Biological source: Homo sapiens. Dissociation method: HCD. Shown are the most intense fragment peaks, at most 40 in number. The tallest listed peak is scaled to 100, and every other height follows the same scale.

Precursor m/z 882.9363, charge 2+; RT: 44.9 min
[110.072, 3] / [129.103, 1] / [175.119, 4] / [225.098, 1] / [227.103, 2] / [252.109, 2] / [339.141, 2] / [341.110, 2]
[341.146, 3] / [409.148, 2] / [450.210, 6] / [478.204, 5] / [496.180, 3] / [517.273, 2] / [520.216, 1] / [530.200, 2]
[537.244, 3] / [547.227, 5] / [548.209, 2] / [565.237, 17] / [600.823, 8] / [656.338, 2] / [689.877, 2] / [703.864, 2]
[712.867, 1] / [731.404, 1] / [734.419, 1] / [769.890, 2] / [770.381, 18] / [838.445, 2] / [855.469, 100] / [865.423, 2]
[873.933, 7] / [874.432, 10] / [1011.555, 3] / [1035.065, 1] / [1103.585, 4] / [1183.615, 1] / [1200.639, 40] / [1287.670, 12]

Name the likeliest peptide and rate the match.
* PENHSPPFQTINVER (0.99)

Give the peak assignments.
110.072 (imm(H)) | 175.119 (y1) | 225.098 (HS internal) | 227.103 (b2) | 252.109 (NH internal) | 339.141 (NHS internal) | 341.146 (b3) | 450.210 (a4) | 478.204 (b4) | 517.273 (y4) | 537.244 (a5) | 547.227 (b5-H2O) | 548.209 (b5-NH3) | 565.237 (b5) | 600.823 (y10^2+) | 703.864 (y12-H2O^2+) | 712.867 (y12^2+) | 731.404 (y6) | 769.890 (y13^2+) | 873.933 (p-H2O^2+) | 874.432 (p-NH3^2+) | 1103.585 (y9) | 1183.615 (y10-NH3) | 1200.639 (y10) | 1287.670 (y11)